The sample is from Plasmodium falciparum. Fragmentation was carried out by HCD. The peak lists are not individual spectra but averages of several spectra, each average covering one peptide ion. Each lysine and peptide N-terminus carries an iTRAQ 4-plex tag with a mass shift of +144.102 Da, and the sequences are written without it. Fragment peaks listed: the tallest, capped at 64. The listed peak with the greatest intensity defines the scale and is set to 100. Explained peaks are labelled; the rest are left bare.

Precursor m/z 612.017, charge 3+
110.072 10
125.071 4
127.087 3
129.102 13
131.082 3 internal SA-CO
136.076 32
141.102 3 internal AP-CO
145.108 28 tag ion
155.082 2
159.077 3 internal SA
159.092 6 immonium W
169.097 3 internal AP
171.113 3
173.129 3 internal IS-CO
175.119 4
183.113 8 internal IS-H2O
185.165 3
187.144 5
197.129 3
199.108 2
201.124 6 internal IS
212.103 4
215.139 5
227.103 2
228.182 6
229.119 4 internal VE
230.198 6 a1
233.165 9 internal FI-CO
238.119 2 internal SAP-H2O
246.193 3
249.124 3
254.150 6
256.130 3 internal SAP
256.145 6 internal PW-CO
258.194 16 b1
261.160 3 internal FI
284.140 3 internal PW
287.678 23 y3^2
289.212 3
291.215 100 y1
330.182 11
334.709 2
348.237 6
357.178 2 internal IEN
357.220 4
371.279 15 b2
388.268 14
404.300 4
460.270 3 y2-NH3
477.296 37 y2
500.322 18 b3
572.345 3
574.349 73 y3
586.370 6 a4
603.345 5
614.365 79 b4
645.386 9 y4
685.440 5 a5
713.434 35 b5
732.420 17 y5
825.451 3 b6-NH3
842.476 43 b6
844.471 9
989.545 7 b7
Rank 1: IIENVEFISAPWK
P(correct): 99%
Mods: only the fixed ones; Formula: C82[13C]6H136N18[15N]2O22; Intensity explained: 77%; Order not shown by the fragments: none